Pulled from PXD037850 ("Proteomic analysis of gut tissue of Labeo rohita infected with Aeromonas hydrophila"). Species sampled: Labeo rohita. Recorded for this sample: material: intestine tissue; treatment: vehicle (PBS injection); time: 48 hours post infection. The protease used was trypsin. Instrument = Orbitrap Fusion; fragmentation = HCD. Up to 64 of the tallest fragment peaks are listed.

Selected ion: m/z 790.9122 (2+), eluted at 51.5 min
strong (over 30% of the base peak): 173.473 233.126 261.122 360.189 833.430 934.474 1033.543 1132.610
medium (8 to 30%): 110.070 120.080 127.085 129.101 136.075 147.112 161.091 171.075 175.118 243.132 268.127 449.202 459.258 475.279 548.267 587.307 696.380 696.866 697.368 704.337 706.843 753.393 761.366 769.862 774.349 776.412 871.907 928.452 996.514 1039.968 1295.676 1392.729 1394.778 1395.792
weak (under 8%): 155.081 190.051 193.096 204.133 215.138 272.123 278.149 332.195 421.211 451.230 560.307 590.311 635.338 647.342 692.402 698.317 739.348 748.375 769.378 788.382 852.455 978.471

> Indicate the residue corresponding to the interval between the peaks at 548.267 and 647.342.
Taking the difference yields 99.075, in agreement with valine (V), residue mass 99.068.

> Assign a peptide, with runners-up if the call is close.
TSPYVVTGSVDQTVK, 0.99

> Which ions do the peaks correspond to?
y9 at 934.474, y10 at 1033.543, internal PY at 261.122, internal PYV at 360.189, y8 at 833.430, y11 at 1132.610, internal PY-CO at 233.126, y12 at 1295.676, immonium Y at 136.075, y1-H2O at 129.101, y13²⁺ iso1 at 697.368, b3-H2O at 268.127, y13²⁺ at 696.866, b2-H2O at 171.075, b4 at 449.202, internal PYVV at 459.258, b5 at 548.267, y1 at 147.112, y7 at 776.412, y13 at 1392.729, y4 at 475.279, a2 at 161.091, y5 at 590.311, b7 at 748.375, b6 at 647.342, internal PYVVT at 560.307